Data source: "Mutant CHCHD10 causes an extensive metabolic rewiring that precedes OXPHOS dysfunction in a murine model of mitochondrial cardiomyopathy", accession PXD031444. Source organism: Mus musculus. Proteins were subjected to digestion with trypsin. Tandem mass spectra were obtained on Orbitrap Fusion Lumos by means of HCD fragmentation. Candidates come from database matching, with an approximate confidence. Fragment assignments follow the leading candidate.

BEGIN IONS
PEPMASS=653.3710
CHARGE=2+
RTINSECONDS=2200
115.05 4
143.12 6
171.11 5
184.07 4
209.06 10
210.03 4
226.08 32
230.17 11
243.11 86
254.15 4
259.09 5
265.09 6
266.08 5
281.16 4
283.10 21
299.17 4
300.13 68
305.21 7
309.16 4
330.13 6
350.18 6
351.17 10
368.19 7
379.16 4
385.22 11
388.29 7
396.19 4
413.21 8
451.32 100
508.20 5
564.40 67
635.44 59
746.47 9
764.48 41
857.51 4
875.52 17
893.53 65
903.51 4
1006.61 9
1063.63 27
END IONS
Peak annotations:
y1	451.32
y2	564.40
y3	635.44
y4	764.48
y5	893.53
y6	1006.61
y7	1063.63
b2	243.11
b3	300.13
b4	413.21
y4-H2O	746.47
y5-H2O	875.52
b2-NH3	226.08
b3-NH3	283.10
b4-NH3	396.19
a4	385.22
int GI-CO	143.12
int GI	171.11
int EE	259.09
int QGI	299.17
int EEA	330.13
whole tag	305.21
Proposed peptides:
  NQGIEEALK[TMTpro]: very strong, 99%
Modified residues: a TMTpro tag on K9
Molecular formula: C50[13C]7H97N13[15N]2O19
Precursor mass error: +1.1 ppm
Intensity explained: 86%
Source protein: Vinculin (Vcl, Q64727)
Residues: 220-228
Observed mass: 1304.727 Da